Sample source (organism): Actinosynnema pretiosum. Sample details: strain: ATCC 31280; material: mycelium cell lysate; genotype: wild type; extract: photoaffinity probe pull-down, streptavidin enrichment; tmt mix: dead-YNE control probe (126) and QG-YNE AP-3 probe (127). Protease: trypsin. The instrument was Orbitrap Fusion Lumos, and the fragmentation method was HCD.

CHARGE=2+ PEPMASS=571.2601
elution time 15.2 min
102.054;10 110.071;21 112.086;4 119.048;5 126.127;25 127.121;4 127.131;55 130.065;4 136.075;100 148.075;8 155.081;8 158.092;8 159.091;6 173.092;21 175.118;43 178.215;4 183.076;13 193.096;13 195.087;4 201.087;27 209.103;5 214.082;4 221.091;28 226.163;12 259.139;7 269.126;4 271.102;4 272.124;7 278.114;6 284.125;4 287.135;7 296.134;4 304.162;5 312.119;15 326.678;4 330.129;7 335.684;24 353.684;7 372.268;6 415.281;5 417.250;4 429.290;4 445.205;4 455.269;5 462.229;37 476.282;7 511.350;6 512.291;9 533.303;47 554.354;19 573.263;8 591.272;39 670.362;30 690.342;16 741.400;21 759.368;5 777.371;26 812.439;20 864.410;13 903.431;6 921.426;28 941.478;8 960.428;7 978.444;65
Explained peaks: 102.05 is E immonium, 112.09 is R-17 immonium, 136.08 is Y immonium, 158.09 is y1-17, 173.09 is internal-AE-28, 175.12 is y1, 183.08 is internal-AE-18, 193.10 is a2, 201.09 is internal-AE, 221.09 is b2, 278.11 is b3, 287.14 is y2-17, 304.16 is y2, 445.21 is y4-17, 462.23 is y4, 573.26 is y5-18, 591.27 is y5, 690.34 is y6, 759.37 is y7-18, 777.37 is y7, 864.41 is y8, 921.43 is y9, 960.43 is y10-18, 978.44 is y10
Proposed peptides:
1. YGGSSVESAER - near certain, 99%
Calculated mass: 1140.5047 Da
Protein match: Aspartokinase (KCV87_19440, A0AA45L1U0)
Species: Actinosynnema pretiosum
Precursor neutral mass: 1140.506 Da
Order taken from the database: S8-A9